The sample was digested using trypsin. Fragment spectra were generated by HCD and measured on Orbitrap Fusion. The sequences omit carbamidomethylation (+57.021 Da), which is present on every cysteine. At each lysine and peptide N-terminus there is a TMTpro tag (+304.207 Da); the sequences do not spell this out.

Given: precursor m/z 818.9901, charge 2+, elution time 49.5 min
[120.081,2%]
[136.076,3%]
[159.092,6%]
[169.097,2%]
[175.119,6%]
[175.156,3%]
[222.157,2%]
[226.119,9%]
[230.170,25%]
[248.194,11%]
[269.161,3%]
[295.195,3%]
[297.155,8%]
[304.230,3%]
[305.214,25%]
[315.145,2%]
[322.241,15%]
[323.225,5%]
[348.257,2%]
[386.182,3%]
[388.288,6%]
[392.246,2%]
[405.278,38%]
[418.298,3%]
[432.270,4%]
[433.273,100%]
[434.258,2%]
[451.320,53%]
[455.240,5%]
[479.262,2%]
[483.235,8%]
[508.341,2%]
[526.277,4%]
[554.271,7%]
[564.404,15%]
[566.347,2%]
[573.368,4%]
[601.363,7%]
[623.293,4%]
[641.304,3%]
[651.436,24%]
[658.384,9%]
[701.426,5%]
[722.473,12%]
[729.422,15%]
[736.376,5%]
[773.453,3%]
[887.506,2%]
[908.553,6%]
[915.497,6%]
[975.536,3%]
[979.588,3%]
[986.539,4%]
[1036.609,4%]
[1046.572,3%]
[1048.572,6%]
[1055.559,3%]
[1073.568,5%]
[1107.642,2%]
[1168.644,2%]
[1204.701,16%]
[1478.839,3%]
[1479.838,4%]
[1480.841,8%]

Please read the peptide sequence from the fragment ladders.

Given a precursor m/z of 818.9901 and a charge of 2+, the neutral mass equals 1635.966 Da.

y series, C-terminal residue first, counted from water plus a proton (19.018):
y1 451.320: +432.302 = K(+304.21)
y2 564.404: +113.084 = L/I
y3 651.436: +87.032 = S
y4 722.473: +71.037 = A
y5 908.553: +186.080 = W
y6 979.588: +71.035 = A
y7 1036.609: +57.021 = G
y8 1107.642: +71.033 = A
y9 1204.701: +97.059 = P
Beyond the last y ion, up to the whole peptide (MH+): 432.27 = Q with the terminal +304.21

b series, N-terminal residue first, counted from a proton (1.007):
b1 433.273: +432.266 = Q with the terminal +304.21
b3 601.363: +168.090 = a gap that fits A + P (order open)
b4 658.384: +57.021 = G
b5 729.422: +71.038 = A
b6 915.497: +186.075 = W
b7 986.539: +71.042 = A
b8 1073.568: +87.029 = S
(MH+ - H2O) less the final b ion: 545.39 = a gap that fits K(+304.21) + L/I (order open)

Spectrum assigned to QPAGAWASIK (calc. 1635.959 Da). Caveat: nothing in these steps tells L from I.

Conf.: 99%
Annotation:
y1: 451.32
y2: 564.40
y3: 651.44
y4: 722.47
y5: 908.55
y6: 979.59
y7: 1036.61
y8: 1107.64
y9: 1204.70
b1: 433.27
b3: 601.36
b4: 658.38
b5: 729.42
b6: 915.50
b7: 986.54
b8: 1073.57
b8-H2O: 1055.56
b9-H2O: 1168.64
a1: 405.28
a3: 573.37
a5: 701.43
a6: 887.51
internal-PA: 169.10
internal-PAG: 226.12
internal-PAGA: 297.16
internal-GAW: 315.15
internal-AGAW: 386.18
internal-PAGAW: 483.24
internal-PAGAWA: 554.27
W immonium: 159.09
tag ion: 305.21